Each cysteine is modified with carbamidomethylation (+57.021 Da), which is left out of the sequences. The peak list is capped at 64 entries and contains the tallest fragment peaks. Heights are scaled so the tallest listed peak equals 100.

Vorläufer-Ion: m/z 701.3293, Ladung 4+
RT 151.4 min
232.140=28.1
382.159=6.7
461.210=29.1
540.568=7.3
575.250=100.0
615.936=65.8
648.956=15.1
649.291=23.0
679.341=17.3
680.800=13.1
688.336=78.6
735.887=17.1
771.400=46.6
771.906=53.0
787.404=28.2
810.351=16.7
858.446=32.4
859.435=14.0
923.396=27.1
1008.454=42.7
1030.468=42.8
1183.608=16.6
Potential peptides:
1. HSDSGAAHFIAEHVCPEVAVINGGDGR 0.90
PTMs: only the fixed ones; Precursor error: -2.1 ppm; Intensity explained: 74%; Bonds covered: 10 of 26; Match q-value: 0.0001; Protein: Aspartate carbamoyltransferase catalytic subunit (pyrB, Q88D30); Species: Pseudomonas putida
Assigned peaks: 232.140 = y2 | 461.210 = y5 | 575.250 = y6 | 688.336 = y7 | 787.404 = y8 | 858.446 = y9 | 1183.608 = y12 | 382.159 = b8++ | 680.800 = b13++ | 810.351 = b15++ | 540.568 = b15+++ | 923.396 = b17++ | 615.936 = b17+++ | 648.956 = b18+++ | 1008.454 = b19++ | 649.291 = b18+++ 13C

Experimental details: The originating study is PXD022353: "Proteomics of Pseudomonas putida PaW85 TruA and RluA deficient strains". Taxonomy: Pseudomonas putida KT2440. Conditions of this sample: strain: PaW85 (KT2440 isogenic); material: whole cells; genotype: wild type; medium: M9 glucose + casamino acids; time: mid-log phase. The protease used was trypsin. Spectra from LTQ Orbitrap XL.